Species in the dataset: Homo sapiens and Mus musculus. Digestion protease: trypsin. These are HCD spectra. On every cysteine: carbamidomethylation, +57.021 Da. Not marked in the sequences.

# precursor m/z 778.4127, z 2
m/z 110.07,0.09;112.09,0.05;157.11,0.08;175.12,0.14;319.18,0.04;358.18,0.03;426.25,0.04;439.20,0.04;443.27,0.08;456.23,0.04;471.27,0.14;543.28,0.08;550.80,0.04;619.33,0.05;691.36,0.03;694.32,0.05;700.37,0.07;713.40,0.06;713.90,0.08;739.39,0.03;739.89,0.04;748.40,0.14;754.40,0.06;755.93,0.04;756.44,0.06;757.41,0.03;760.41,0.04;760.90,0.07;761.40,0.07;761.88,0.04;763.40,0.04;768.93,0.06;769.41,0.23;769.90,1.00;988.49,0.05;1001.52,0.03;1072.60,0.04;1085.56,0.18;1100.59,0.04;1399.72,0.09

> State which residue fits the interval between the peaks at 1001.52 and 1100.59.
gap=99.07; residue=valine (V); residue mass=99.07

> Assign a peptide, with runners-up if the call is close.
RGGSLPPHAQVHGSR, probability 0.99

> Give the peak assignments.
110.07 is imm(H); 112.09 is imm(R-NH3); 157.11 is y1-H2O; 175.12 is y1; 319.18 is y3; 358.18 is b4; 439.20 is y4-NH3; 443.27 is a5; 456.23 is y4; 471.27 is b5; 543.28 is y10^2; 550.80 is b11^2; 619.33 is b12^2; 691.36 is b14^2; 700.37 is y14^2; 754.40 is y7; 769.41 is p-H2O^2; 769.90 is p-NH3^2; 988.49 is y9; 1001.52 is b10; 1072.60 is a11; 1085.56 is y10; 1100.59 is b11; 1399.72 is y14

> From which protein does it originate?
Basement membrane-specific heparan sulfate proteoglycan core protein (Hspg2, E9PZ16, Mus musculus), residues 2086 to 2100.

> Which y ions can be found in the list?
y1, y3, y4, y7, y9, y10 and y14.